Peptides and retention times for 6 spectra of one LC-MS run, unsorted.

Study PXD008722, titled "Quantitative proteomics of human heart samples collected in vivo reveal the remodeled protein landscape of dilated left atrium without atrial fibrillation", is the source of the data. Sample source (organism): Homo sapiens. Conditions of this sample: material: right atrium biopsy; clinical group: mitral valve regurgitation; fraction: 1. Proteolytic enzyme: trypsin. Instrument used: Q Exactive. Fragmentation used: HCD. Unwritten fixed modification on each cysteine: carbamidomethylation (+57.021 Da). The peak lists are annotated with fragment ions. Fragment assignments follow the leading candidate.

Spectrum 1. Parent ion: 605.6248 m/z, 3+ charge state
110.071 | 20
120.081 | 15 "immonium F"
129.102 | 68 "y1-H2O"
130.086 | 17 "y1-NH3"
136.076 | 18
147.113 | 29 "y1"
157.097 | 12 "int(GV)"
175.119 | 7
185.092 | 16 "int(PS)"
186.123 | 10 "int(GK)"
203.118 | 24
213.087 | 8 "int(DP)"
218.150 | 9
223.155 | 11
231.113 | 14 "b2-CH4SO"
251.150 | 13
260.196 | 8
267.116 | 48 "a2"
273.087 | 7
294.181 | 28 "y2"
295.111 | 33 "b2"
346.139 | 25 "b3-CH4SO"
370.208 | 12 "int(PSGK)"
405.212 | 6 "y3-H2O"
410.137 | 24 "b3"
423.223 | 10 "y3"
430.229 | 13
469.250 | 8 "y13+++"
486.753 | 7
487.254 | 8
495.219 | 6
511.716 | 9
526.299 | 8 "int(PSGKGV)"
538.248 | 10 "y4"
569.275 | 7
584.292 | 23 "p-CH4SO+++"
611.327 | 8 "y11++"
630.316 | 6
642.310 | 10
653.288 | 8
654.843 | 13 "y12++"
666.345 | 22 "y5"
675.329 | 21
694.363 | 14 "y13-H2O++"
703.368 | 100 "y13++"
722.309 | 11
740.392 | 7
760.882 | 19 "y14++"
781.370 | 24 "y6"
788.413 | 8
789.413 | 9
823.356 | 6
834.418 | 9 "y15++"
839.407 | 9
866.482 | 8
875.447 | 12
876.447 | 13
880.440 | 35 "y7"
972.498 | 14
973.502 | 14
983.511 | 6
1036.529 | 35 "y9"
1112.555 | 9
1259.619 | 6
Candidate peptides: {"M[+15.9949]FDPSGKGVVN[+0.9840]KDEFK": "99%"}
Recorded at 27.6 min

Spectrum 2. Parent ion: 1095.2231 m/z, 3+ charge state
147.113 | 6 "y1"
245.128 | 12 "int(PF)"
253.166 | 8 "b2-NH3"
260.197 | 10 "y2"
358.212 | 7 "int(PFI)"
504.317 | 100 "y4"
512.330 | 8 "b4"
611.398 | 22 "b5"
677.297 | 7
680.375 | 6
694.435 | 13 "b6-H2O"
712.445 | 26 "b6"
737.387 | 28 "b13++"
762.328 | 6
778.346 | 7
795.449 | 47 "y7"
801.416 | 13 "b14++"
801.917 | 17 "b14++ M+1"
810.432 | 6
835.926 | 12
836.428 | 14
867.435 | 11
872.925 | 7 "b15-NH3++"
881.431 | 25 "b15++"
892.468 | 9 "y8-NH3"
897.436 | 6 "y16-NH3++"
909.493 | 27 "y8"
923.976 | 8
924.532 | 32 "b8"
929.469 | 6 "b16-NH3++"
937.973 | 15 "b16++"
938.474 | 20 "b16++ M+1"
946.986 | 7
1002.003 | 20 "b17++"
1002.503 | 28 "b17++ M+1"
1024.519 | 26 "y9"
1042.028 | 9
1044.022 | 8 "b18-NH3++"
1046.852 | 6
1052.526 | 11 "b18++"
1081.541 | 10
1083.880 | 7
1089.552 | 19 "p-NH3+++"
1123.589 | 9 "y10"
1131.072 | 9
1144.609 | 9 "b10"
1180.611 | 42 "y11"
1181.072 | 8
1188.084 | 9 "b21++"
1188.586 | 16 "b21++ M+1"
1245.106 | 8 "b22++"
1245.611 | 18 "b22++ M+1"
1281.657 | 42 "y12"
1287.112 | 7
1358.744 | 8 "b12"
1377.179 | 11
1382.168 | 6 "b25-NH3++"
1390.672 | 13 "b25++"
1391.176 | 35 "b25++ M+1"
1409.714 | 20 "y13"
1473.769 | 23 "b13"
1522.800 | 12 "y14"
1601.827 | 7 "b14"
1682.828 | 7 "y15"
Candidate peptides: {"LRNKVTPN[+0.9840]GYTLDQCIQTGVDNPGHPFIK": "95%"}
Recorded at 43.4 min

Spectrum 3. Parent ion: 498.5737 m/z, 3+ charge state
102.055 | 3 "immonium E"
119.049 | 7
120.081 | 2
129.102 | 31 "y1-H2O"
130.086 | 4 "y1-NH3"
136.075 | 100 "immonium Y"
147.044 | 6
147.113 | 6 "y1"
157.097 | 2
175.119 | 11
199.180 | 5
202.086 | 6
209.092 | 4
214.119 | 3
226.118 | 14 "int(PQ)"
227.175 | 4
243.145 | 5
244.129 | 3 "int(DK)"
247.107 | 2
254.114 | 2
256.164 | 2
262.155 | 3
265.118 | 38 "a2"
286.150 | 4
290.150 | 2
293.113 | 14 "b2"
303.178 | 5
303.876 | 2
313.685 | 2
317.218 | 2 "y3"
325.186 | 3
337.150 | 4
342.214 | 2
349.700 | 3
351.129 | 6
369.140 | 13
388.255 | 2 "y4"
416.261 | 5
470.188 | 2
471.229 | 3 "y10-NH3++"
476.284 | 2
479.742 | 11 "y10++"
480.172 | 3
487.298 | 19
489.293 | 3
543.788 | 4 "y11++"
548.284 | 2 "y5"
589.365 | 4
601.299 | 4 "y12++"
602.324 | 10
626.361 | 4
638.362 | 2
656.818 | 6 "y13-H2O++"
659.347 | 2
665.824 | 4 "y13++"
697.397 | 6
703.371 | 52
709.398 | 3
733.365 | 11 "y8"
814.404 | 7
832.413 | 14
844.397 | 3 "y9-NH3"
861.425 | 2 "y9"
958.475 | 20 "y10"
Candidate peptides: {"YEDKPQGGACAGLK": "99%"}
Recorded at 14.0 min

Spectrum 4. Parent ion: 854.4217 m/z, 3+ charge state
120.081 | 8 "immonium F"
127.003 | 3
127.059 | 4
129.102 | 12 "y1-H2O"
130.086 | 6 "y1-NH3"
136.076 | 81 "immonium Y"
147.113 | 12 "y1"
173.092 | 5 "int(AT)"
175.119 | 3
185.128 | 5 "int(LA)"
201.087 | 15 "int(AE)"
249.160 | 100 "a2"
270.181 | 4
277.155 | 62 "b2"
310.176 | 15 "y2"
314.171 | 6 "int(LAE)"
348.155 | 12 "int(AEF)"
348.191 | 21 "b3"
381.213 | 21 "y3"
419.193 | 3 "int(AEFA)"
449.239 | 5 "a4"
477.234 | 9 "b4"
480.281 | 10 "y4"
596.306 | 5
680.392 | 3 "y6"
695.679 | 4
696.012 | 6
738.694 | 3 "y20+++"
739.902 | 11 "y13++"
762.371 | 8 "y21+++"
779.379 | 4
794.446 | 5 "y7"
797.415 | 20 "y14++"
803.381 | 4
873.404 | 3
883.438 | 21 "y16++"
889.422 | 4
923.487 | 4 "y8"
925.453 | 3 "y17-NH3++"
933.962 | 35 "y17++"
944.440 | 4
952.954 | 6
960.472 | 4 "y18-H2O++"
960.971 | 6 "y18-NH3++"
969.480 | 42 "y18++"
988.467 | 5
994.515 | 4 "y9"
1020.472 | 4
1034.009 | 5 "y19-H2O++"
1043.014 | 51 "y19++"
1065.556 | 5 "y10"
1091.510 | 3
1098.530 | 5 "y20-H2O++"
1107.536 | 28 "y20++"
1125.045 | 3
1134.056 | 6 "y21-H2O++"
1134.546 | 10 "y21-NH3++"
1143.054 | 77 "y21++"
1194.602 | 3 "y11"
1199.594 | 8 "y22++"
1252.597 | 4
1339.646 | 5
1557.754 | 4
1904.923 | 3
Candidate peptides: {"YLAEFATGN[+0.9840]DRKEAAENSLVAYK": "98%"}
Recorded at 40.7 min

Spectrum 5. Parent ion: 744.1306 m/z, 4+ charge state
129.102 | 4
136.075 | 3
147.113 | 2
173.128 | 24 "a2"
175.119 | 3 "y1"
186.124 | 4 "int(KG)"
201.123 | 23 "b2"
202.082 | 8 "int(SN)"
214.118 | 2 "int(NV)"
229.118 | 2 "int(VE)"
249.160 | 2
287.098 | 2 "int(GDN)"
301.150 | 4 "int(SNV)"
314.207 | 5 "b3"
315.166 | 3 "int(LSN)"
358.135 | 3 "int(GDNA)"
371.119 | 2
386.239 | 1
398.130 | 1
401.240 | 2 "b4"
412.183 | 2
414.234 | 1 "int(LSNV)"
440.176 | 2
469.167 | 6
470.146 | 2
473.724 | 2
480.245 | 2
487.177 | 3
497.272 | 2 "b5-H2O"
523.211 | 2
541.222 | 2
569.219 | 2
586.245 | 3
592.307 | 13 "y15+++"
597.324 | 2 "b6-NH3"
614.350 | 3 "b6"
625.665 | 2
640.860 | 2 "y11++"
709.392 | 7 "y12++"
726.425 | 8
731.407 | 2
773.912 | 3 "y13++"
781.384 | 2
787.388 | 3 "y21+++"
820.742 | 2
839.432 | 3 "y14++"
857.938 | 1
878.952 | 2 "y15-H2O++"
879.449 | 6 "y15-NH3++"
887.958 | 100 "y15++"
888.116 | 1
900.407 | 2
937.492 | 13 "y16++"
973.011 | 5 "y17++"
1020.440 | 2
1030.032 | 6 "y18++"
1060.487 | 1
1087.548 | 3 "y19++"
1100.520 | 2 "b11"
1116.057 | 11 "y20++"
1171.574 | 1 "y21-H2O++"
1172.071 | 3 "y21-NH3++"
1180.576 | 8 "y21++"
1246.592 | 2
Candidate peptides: {"SLLSNVEGDNAVPMQ[+0.9840]HNNRPTQPLKGR": "95%"}
Recorded at 36.2 min

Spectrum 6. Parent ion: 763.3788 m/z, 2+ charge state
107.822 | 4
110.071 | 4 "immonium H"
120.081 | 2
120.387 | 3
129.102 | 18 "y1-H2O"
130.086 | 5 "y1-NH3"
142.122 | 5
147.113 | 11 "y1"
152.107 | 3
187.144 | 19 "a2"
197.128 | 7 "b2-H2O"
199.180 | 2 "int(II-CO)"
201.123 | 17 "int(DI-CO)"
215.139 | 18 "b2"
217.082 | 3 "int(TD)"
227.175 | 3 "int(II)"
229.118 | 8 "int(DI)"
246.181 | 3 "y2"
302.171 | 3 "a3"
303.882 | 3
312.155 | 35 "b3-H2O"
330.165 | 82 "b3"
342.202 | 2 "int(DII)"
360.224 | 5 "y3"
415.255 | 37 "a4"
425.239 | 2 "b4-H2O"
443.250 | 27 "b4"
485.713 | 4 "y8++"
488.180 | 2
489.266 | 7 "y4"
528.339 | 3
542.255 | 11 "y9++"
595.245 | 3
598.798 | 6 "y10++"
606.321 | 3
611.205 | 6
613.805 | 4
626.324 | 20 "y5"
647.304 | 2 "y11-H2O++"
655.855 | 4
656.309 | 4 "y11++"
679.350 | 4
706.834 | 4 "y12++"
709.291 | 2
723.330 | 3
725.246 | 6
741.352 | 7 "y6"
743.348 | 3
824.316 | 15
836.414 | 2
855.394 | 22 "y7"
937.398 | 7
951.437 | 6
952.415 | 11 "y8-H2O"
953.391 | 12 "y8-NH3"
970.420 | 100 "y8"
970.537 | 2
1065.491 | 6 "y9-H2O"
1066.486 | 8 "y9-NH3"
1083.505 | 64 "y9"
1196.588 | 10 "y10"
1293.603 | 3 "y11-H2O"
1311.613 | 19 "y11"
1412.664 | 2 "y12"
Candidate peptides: {"LTDIIN[+0.9840]NDHENVK": "95%", "LTDIINN[+0.9840]DHENVK": "5%"}
Recorded at 25.1 min